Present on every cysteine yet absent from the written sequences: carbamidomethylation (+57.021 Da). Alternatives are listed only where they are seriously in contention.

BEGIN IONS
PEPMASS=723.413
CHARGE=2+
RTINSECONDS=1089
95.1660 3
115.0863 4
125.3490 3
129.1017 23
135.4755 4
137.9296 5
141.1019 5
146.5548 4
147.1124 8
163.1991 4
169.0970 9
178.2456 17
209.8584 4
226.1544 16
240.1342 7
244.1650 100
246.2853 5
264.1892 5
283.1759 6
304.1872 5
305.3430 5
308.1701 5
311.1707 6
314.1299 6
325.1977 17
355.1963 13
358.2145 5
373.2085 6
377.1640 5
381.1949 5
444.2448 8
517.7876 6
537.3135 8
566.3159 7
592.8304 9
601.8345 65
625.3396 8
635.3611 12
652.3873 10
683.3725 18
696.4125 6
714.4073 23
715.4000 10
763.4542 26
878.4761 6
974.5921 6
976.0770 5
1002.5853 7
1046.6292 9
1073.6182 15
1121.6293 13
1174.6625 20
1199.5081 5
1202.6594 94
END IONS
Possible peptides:
* PARPAAAKPAAAEPK 99%
Calculated monoisotopic mass: 1444.8150 Da; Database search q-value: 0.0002; Species: Prevotella intermedia; Order not shown by the fragments: P1-A2, P4-A7, P9-A11
Marked peaks: 129.10: y1-18, 141.10: a2, 147.11: y1, 169.10: b2, 226.15: y2-18, 240.13: int. PAA, 244.17: y2, 308.17: b3-17, 311.17: int. PAAA, 325.20: b3, 355.20: y3-18, 373.21: y3, 444.24: y4, 537.31: b12^2+, 592.83: b13-18^2+, 601.83: b13^2+, 635.36: b7, 683.37: y7, 714.41: precursor-18^2+, 763.45: b8, 974.59: a11, 1002.59: b11, 1073.62: b12, 1121.63: y12, 1174.66: a13, 1202.66: b13

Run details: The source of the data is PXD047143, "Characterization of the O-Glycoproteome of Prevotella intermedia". Sample source (organism): Prevotella intermedia ATCC 25611 = DSM 20706. The sample: strain: ATCC 25611. The protein sample was treated with trypsin for digestion. Run on Orbitrap Fusion Lumos.